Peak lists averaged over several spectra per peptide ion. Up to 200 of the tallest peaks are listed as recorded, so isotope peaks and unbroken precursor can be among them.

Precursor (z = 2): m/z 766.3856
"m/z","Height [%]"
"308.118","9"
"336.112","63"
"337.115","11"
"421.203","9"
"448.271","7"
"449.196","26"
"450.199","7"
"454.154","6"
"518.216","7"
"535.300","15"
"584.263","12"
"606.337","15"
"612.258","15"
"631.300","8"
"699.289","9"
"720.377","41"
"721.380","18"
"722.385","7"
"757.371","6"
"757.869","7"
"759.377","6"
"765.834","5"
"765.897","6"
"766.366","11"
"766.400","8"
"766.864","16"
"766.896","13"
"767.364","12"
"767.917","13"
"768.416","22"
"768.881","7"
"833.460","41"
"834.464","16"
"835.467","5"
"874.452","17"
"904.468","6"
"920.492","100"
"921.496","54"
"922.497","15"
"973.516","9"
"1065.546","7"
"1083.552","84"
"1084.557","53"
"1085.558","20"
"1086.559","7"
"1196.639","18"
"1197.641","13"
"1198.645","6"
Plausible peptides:
  DGYLYSLNASTLSK (confidence 99%)
Residues whose order the peaks leave open: D1-Y3, T11-K14
Assignments: a3 = 308.118, b3 = 336.112, b3+i = 337.115, a4 = 421.203, y4 = 448.271, b4 = 449.196, b4+i = 450.199, y5 = 535.300, a5 = 584.263, y6 = 606.337, b5 = 612.258, b6 = 699.289, y7 = 720.377, y7+i = 721.380, y7+2i = 722.385, precursor-H2O^2 = 757.371, precursor-NH3^2 = 757.869, precursor^2 = 766.366, precursor^2+i = 766.864, precursor^2+2i = 767.364, y8 = 833.460, y8+i = 834.464, y8+2i = 835.467, y9 = 920.492, y9+i = 921.496, y9+2i = 922.497, y10-H2O = 1065.546, y10 = 1083.552, y10+i = 1084.557, y10+2i = 1085.558, y10+3i = 1086.559, y11 = 1196.639, y11+i = 1197.641, y11+2i = 1198.645

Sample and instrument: The origin of the sample is Zea mays. Fragmentation method: CID.